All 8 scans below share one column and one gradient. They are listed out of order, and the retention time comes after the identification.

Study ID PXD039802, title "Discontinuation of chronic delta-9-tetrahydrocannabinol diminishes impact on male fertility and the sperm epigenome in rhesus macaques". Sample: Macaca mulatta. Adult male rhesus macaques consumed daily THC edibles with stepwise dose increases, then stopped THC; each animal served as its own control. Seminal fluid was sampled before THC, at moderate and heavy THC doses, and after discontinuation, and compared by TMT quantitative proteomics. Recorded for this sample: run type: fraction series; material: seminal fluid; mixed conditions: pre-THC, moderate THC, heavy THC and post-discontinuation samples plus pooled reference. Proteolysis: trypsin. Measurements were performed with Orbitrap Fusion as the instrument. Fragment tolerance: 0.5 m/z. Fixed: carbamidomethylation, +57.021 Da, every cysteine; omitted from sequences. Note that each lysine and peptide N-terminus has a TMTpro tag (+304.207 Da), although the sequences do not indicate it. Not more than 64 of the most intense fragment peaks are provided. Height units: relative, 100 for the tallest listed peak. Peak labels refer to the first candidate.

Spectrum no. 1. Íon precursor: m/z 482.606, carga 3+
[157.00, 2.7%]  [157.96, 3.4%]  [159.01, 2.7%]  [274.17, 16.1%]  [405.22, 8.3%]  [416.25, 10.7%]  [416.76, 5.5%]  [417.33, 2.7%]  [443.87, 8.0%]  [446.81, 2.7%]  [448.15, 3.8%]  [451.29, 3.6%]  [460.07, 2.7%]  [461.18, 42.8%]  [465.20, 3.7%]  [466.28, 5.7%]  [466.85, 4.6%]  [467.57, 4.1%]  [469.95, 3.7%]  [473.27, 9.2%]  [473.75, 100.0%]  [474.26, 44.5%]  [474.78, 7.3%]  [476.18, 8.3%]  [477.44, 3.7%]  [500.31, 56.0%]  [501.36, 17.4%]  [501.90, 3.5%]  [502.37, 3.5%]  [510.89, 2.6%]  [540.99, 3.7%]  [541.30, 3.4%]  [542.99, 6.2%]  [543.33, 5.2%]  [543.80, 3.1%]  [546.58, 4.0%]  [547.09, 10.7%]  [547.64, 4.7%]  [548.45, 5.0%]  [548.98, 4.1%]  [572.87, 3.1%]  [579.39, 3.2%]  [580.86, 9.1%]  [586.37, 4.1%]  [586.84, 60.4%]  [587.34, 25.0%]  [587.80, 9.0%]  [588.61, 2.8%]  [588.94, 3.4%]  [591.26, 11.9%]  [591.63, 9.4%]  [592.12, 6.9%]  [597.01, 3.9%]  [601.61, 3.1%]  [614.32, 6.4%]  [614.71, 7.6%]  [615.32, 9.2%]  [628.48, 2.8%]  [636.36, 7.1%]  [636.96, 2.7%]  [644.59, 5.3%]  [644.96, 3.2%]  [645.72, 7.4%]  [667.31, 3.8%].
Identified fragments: 274.17 is y2 +VR, 500.31 is y4 +PE, 615.32 is y5 +D, 461.18 is b1 +R, 416.25 is b5++, 473.75 is b6++ +D, 586.84 is b8++ +PE, 501.36 is y4 13C
Top candidate: RLAADDPEVR
Posterior probability: 0.95
RT: 36.8 min

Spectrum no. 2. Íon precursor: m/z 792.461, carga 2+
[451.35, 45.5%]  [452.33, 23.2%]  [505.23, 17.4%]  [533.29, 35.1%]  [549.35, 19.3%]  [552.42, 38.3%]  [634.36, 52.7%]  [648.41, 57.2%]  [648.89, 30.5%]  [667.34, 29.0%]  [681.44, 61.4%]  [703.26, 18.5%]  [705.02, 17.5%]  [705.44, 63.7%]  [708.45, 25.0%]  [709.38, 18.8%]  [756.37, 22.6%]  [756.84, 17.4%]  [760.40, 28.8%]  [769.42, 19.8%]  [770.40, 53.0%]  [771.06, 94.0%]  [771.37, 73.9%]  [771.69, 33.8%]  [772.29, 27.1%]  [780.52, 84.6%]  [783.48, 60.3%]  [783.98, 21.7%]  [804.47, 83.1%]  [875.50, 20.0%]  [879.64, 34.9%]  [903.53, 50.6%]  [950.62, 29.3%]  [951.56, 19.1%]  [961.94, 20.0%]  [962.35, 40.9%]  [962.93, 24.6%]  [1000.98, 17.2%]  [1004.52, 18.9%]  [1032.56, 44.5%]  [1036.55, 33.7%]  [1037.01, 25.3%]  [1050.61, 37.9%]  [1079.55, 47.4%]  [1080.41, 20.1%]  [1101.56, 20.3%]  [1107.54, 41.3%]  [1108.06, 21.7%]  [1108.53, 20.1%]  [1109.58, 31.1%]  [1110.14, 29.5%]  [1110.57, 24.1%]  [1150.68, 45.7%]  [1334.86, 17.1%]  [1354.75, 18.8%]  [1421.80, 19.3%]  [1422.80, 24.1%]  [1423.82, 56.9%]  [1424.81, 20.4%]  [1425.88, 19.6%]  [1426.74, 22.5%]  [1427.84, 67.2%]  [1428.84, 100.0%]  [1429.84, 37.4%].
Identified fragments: 451.35 is y1 +K, 552.42 is y2 +T, 681.44 is y3 +E, 780.52 is y4 +V, 879.64 is y5 +V, 950.62 is y6 +A, 1079.55 is y7 +E, 1150.68 is y8 +A, 505.23 is b2 +EA, 634.36 is b3 +E, 705.44 is b4 +A, 804.47 is b5 +V, 903.53 is b6 +V, 1032.56 is b7 +E, 875.50 is a6, 783.48 is precursor-H2O++, 951.56 is y6 13C, 1080.41 is y7 13C
Top candidate: EAEAVVETK
Posterior probability: 0.99
RT: 54.6 min

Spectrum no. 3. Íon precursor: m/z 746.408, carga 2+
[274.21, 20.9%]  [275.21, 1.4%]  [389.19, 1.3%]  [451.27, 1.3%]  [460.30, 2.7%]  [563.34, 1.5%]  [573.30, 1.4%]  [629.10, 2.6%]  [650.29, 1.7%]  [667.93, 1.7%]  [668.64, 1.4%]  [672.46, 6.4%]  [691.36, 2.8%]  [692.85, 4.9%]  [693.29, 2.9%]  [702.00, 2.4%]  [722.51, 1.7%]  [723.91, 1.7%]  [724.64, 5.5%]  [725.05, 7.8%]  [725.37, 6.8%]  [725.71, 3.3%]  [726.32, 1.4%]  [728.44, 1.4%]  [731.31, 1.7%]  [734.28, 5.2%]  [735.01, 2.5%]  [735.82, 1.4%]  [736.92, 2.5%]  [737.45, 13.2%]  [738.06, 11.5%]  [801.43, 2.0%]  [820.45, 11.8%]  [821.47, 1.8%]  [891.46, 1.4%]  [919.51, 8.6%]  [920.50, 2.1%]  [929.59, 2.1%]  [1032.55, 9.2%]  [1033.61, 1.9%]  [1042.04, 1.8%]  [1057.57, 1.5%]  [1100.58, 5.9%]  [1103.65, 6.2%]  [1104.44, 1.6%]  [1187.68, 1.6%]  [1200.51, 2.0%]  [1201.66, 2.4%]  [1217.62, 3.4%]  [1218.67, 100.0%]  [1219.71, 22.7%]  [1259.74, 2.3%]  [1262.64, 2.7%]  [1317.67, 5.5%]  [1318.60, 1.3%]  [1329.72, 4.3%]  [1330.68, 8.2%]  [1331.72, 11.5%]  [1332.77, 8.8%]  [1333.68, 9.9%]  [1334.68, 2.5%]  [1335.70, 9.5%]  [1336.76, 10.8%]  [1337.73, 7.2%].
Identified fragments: 274.21 is y2 +VR, 460.30 is y4 +AD, 672.46 is y6 +VL, 801.43 is y7 +E, 929.59 is y8 +Q, 1100.58 is y10 +GN, 563.34 is b3 +SGN, 691.36 is b4 +Q, 820.45 is b5 +E, 919.51 is b6 +V, 1032.55 is b7 +L, 1103.65 is b8 +A, 1218.67 is b9 +D, 1317.67 is b10 +V, 1201.66 is b9-NH3, 737.45 is precursor-H2O++, 821.47 is b5 13C, 920.50 is b6 13C, 1033.61 is b7 13C, 1219.71 is b9 13C, 1318.60 is b10 13C
Top candidate: SGNQEVLADVR
Posterior probability: 0.99
RT: 48.8 min

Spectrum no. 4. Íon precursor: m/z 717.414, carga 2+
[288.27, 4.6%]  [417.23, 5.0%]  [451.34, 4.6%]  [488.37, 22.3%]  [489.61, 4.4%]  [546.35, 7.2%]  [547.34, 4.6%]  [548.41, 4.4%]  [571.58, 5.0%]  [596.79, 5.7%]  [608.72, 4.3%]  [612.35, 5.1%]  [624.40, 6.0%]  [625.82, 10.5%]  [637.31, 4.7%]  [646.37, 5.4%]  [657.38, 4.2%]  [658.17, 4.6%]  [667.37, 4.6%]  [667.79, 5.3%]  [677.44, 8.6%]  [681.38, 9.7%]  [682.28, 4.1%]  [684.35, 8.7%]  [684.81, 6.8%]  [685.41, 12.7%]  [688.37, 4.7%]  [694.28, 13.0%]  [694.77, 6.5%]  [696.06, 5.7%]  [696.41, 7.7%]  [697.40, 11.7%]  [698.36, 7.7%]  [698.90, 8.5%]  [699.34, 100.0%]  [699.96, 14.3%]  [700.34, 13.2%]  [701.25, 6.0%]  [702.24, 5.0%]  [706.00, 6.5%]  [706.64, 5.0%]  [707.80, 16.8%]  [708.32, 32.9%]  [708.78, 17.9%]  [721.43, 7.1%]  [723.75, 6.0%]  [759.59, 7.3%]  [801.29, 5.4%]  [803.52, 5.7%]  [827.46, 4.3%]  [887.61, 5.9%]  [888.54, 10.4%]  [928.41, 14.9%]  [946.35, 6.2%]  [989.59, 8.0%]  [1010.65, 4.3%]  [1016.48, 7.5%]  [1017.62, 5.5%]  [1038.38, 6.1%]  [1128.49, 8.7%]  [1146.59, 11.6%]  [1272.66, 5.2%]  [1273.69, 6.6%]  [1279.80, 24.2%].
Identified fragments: 288.27 is y2 +LR, 417.23 is y3 +E, 546.35 is y4 +E, 887.61 is y7 +VLE, 1016.48 is y8 +E, 646.37 is b3 +IEV, 759.59 is b4 +L, 888.54 is b5 +E, 1146.59 is b7 +EE, 657.38 is y5-H2O, 1128.49 is b7-H2O, 989.59 is a6, 708.32 is precursor-H2O++
Top candidate: IEVLEEELR
Posterior probability: 0.90
RT: 93.8 min

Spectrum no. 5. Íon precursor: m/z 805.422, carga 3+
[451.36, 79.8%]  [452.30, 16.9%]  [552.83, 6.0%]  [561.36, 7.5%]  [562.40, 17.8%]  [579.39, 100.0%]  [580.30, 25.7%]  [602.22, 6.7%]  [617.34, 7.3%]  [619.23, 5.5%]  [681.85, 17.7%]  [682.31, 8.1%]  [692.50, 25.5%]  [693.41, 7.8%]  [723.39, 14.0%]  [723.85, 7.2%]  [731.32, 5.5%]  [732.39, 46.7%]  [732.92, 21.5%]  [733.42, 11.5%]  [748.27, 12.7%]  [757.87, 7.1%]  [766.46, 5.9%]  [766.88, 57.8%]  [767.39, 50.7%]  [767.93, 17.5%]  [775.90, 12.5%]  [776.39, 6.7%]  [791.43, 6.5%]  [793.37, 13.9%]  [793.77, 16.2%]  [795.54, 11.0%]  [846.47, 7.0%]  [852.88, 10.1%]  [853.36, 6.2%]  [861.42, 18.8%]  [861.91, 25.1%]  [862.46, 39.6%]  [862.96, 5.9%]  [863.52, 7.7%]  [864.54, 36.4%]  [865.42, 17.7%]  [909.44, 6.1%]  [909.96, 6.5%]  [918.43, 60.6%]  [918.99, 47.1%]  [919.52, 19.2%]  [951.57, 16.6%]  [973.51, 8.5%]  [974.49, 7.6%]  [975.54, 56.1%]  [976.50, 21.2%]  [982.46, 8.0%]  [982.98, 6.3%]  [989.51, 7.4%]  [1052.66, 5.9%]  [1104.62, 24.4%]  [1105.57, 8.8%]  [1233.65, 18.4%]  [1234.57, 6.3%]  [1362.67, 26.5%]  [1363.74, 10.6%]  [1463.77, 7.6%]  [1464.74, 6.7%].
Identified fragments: 451.36 is y1 +K, 579.39 is y2 +Q, 692.50 is y3 +L, 864.54 is y5 +GD, 951.57 is y6 +S, 1052.66 is y7 +T, 791.43 is b4, 862.46 is b5 +A, 975.54 is b6 +I, 1104.62 is b7 +E, 552.83 is b7++, 1233.65 is b8 +E, 617.34 is b8++, 1362.67 is b9 +E, 681.85 is b9++, 1463.77 is b10 +T, 732.39 is b10++, 775.90 is b11++ +S, 861.91 is b13++ +GD, 918.43 is b14++ +L, 982.46 is b15++ +Q, 561.36 is y2-H2O, 562.40 is y2-NH3, 846.47 is y5-H2O, 723.39 is b10-H2O++, 766.88 is b11-H2O++, 795.54 is b12-H2O++, 852.88 is b13-H2O++, 909.44 is b14-H2O++, 973.51 is b15-H2O++, 452.30 is y1 13C, 580.30 is y2 13C, 693.41 is y3 13C, 865.42 is y5 13C, 976.50 is b6 13C, 1105.57 is b7 13C, 1234.57 is b8 13C, 1363.74 is b9 13C, 1464.74 is b10 13C
Top candidate: DIEEAIEEETSGDLQK
Posterior probability: 0.99
RT: 98.0 min

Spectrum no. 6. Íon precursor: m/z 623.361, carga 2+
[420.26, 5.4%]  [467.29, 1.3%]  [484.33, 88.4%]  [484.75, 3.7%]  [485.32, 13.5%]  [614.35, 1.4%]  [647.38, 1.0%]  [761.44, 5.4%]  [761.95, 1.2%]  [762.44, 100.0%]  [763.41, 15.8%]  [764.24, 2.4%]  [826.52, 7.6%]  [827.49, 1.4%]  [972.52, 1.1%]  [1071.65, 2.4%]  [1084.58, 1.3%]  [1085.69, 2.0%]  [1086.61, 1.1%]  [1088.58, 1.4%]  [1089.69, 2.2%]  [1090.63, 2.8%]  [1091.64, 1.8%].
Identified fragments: 484.33 is y4, 826.52 is y8, 420.26 is b1 +D, 647.38 is b4 +GGI, 762.44 is b5 +D, 972.52 is b7 +PL, 1071.65 is b8 +V, 763.41 is b5 13C, 827.49 is y8 13C
Top candidate: DGGIDPLVR
Posterior probability: 0.99
RT: 60.5 min

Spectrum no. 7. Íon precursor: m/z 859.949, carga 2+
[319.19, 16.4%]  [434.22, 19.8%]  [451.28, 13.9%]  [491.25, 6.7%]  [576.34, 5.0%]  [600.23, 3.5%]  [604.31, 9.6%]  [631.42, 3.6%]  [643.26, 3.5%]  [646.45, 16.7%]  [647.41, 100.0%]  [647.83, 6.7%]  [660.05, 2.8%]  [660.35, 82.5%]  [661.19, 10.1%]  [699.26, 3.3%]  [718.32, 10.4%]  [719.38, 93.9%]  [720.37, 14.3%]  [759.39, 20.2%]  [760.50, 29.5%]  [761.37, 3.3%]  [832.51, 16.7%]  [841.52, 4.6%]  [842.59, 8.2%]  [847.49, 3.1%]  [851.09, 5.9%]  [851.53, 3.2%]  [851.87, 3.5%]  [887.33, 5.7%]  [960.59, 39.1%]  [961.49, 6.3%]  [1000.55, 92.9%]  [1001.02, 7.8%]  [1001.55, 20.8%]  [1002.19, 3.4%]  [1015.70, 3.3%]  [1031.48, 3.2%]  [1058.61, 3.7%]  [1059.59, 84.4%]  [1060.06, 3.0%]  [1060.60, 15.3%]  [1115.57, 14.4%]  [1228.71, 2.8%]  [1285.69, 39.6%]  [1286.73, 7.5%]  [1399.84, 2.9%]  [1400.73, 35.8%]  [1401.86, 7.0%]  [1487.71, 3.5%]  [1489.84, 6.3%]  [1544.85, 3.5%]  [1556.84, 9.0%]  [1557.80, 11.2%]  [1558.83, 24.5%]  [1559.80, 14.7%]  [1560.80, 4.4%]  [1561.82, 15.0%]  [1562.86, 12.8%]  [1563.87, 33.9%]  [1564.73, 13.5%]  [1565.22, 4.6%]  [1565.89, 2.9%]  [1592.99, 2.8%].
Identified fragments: 319.19 is y3 +SGR, 660.35 is y6 +PED, 759.39 is y7 +V, 887.33 is y8 +Q, 1000.55 is y9 +L, 1115.57 is y10 +D, 1228.71 is y11 +L, 1285.69 is y12 +G, 491.25 is b2 +EG, 604.31 is b3 +L, 719.38 is b4 +D, 832.51 is b5 +L, 960.59 is b6 +Q, 1059.59 is b7 +V, 1400.73 is b10 +PED, 1487.71 is b11 +S, 1544.85 is b12 +G, 576.34 is a3, 434.22 is y4 or b1, 851.09 is precursor-H2O++, 661.19 is y6 13C, 720.37 is b4 13C, 961.49 is b6 13C, 1286.73 is y12 13C, 1401.86 is b10 13C
Top candidate: EGLDLQVPEDSGR
Posterior probability: 0.99
RT: 68.3 min

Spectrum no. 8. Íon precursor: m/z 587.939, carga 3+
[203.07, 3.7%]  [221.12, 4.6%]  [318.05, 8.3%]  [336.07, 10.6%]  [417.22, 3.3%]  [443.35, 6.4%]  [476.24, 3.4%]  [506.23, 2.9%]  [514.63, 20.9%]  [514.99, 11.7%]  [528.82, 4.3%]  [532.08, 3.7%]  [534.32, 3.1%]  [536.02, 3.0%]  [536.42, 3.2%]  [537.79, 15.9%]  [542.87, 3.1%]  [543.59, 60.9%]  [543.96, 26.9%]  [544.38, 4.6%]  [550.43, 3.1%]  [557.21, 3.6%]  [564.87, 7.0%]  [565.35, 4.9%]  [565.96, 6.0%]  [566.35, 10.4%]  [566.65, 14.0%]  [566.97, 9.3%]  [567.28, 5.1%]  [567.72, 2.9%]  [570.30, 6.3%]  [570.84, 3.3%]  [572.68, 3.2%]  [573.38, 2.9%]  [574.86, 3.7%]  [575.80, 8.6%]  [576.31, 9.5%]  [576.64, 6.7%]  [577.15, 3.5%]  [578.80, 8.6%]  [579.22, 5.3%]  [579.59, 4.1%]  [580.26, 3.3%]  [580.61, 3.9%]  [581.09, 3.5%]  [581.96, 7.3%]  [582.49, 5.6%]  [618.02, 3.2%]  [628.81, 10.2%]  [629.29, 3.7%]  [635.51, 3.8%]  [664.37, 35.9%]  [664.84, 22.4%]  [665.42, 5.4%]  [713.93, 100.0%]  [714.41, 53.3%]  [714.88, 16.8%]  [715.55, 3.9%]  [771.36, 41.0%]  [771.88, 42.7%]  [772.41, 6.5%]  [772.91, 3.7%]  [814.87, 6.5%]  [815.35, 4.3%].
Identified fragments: 221.12 is y2 +SD, 336.07 is y3 +D, 506.23 is y5 +AV, 628.81 is b8++, 664.37 is b9++ +A, 713.93 is b10++ +V, 771.36 is b11++ +D, 514.63 is b11+++, 318.05 is y3-H2O, 543.96 is y10-H2O++ or b12+++
Top candidate: HSEHAFDQAVDSD
Posterior probability: 0.99
RT: 33.3 min